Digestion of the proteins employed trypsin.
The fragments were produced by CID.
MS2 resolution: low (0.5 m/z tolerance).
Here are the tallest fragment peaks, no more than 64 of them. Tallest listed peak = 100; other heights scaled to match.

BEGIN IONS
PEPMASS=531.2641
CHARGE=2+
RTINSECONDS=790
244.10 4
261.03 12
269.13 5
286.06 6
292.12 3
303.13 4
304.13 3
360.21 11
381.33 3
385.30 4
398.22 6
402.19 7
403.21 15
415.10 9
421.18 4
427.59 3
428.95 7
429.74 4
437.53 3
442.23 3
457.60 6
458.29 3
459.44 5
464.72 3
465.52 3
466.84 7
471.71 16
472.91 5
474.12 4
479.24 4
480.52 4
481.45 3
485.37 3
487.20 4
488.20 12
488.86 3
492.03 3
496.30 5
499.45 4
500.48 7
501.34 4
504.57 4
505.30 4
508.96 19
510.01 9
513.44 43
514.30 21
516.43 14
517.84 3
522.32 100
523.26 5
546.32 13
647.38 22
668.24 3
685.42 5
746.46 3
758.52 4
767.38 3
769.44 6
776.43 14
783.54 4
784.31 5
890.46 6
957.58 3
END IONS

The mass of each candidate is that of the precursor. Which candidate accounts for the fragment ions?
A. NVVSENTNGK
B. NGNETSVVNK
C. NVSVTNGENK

Option: B; peptide: NGNETSVVNK.

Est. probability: 99%
Peak assignments:
ion	m/z
parent-H2O^2+	522.32
y6	647.38
y7	776.43
y5	546.32
a5	488.20
y2	261.03
y3	360.21
b4	415.10
y8	890.46
b3	286.06
b4-NH3	398.22
b8-NH3	784.31
b3-NH3	269.13
y2-NH3	244.10
y4-NH3	442.23